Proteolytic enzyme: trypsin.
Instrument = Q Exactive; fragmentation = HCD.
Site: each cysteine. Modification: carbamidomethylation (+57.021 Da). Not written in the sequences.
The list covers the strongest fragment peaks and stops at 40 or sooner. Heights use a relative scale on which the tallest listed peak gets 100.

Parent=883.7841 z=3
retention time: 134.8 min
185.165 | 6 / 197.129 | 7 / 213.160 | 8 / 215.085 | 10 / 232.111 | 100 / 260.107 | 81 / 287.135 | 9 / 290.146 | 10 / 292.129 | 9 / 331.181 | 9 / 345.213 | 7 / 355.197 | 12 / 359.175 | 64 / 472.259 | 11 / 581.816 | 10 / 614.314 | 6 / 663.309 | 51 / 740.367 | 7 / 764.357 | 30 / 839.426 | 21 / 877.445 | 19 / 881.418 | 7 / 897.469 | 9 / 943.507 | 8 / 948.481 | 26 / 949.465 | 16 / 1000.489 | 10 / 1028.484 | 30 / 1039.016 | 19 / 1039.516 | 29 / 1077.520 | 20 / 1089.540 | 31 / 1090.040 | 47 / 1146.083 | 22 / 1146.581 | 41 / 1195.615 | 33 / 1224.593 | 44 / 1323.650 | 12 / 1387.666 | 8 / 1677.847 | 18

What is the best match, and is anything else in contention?
  CVVITGQVDPEKVFEALTPFEDR 99%

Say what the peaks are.
185.165 [int VI-CO], 213.160 [int VI], 232.111 [a2], 260.107 [b2], 287.135 [int TGQ], 290.146 [y2], 331.181 [a3], 355.197 [int PEK], 359.175 [b3], 472.259 [b4], 663.309 [y5], 764.357 [y6], 839.426 [y14++], 877.445 [y7], 948.481 [y8], 1039.016 [y18++], 1039.516 [y18++ isotope], 1077.520 [y9], 1089.540 [y19++], 1090.040 [y19++ isotope], 1146.083 [y20++], 1146.581 [y20++ isotope], 1195.615 [y21++], 1224.593 [y10], 1323.650 [y11], 1677.847 [y14]

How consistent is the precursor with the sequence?
Compared with the calculated m/z (883.7791), the error amounts to +5.6 ppm.

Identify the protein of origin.
Peptidase M16 C-terminal domain-containing protein (NEMVEDRAFT_v1g246739, A7SQB7), residues 249 to 271.

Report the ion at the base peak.
m/z 232.111 is labelled a2, which refers to the first 2 residues (CV), charge 1+, minus CO.